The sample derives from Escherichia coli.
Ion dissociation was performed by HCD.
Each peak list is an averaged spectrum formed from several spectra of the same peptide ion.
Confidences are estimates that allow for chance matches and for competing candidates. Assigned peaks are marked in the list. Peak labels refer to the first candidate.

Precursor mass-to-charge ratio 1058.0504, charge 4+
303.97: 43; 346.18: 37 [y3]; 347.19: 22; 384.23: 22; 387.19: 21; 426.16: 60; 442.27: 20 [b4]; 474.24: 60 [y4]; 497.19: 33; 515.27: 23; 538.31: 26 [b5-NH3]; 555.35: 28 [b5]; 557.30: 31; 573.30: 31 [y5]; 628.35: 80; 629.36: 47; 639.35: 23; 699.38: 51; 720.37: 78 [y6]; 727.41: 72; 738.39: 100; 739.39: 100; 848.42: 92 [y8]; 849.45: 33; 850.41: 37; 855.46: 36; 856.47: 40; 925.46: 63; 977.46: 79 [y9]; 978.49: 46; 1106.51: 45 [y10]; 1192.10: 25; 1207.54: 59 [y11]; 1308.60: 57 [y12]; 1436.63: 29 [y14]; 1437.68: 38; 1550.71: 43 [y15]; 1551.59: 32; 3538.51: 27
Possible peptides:
1. TILNLVNAGNSASGLATSGKGIQVVEAINGATTEEGAFVQGNR (prob. 90%)
Modified residues: none | Formula: C179H298N54O64 | Calculated mass: 4228.1724 Da | Matched intensity: 38% | Bonds covered: 13 of 42 | From protein: Antigen 43 (flu, P39180)